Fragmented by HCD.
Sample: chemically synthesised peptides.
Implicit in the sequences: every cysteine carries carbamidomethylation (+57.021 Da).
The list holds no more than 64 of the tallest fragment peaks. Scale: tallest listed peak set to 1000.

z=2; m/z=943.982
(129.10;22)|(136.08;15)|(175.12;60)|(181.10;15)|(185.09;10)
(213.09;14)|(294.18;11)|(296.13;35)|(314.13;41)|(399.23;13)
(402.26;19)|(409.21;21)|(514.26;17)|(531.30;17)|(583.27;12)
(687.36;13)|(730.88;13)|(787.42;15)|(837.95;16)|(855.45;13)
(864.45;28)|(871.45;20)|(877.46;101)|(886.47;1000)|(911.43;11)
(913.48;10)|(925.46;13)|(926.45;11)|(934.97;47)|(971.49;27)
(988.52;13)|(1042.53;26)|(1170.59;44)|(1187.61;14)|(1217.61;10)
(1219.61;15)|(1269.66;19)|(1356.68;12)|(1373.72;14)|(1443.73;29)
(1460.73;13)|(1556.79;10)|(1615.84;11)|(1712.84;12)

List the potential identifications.
DPTLSSVQASQLEEARR
P(correct): 99%

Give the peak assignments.
175.12 is y(1), 185.09 is a(2), 213.09 is b(2), 296.13 is b(3)-H2O, 314.13 is b(3), 399.23 is internal PTLS, 402.26 is y(3), 409.21 is b(4)-H2O, 514.26 is b(5), 531.30 is y(4), 583.27 is b(6)-H2O, 687.36 is y(12) 2+, 730.88 is y(13) 2+, 787.42 is y(14) 2+, 837.95 is y(15) 2+, 877.46 is y(16)-H2O 2+, 886.47 is y(16) 2+, 934.97 is p-H2O 2+, 971.49 is y(8)-NH3, 988.52 is y(8), 1042.53 is y(9)-NH3, 1170.59 is y(10)-NH3, 1187.61 is y(10), 1269.66 is y(11)-NH3, 1356.68 is b(13), 1373.72 is y(12), 1443.73 is y(13)-NH3, 1460.73 is y(13), 1556.79 is y(14)-NH3, 1712.84 is b(16)

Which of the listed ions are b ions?
b2, b3, b5, b13 and b16.